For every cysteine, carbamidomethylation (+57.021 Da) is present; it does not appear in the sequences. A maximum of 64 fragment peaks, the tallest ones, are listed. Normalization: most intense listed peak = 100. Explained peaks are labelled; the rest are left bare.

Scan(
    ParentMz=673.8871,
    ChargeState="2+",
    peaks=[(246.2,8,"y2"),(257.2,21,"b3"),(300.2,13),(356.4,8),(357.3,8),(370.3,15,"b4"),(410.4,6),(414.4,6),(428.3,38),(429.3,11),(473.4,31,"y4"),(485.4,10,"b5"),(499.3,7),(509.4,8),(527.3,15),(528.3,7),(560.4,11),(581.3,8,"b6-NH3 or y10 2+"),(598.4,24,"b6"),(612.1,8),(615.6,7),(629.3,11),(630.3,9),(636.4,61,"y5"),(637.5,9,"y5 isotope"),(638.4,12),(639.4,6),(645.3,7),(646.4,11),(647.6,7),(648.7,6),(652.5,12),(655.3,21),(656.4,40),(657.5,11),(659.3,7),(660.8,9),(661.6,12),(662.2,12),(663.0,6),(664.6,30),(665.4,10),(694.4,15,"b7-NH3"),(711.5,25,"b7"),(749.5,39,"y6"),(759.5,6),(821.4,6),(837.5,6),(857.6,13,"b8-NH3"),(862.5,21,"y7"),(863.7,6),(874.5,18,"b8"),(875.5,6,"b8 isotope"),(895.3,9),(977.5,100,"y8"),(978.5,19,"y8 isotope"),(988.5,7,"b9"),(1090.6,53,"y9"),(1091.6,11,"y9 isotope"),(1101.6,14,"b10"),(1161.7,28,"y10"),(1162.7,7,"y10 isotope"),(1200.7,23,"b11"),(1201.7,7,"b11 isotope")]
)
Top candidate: NAAIDILYNIVK, 0.99
PTMs: none
Formula: C62H103N15O18
Calculated mass: 1345.7606 Da
Precursor mass error: -0.7 ppm
Explained intensity: 58%
Bonds covered: 10 of 11
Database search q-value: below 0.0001
Precursor neutral mass: 1345.760 Da

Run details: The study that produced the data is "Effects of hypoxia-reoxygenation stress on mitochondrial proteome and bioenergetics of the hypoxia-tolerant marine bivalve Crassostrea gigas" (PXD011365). The sample was taken from Magallana gigas. The sample: material: gill mitochondria; extract: phosphoprotein-enriched mitochondrial proteins. Digestion enzyme: trypsin. Fragment masses are of low resolution, good to about 0.5 m/z.